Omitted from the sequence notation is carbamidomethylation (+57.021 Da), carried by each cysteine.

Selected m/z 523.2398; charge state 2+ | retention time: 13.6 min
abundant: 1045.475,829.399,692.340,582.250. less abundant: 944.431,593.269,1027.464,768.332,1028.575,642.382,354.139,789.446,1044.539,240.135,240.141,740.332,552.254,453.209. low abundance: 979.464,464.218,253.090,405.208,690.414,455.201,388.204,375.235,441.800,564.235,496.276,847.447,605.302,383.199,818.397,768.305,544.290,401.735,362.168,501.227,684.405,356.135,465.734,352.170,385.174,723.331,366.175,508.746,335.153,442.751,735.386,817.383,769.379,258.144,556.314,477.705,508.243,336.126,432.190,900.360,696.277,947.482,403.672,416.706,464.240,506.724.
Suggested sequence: TDHVEWMK
Chance of being right: 99%
Modifications: none
Monoisotopic mass: 1044.4699 Da
Share of listed intensity explained: 61%
Cleavages seen: 6 of 7
Taxon: Akkermansia muciniphila
Neutral mass: 1044.465 Da
Stretches of unproven order: M7-K8
Fragment matches: {"464.240": "y3", "593.269": "y4", "692.340": "y5", "829.399": "y6", "944.431": "y7", "354.139": "b3", "453.209": "b4", "582.250": "b5", "768.332": "b6", "336.126": "b3-H2O", "564.235": "b5-H2O", "740.332": "a6", "1045.475": "precursor", "366.175": "int HVE", "552.254": "int HVEW"}

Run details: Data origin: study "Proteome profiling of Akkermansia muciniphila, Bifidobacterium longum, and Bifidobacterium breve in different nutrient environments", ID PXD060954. Biological source: Akkermansia muciniphila ATCC BAA-835. Conditions of this sample: strain: ATCC BAA-835; treatment: monoculture; medium: BHI base medium; material: cell pellet; time: 24 h. The protein sample was treated with trypsin for digestion. Measured on timsTOF Pro.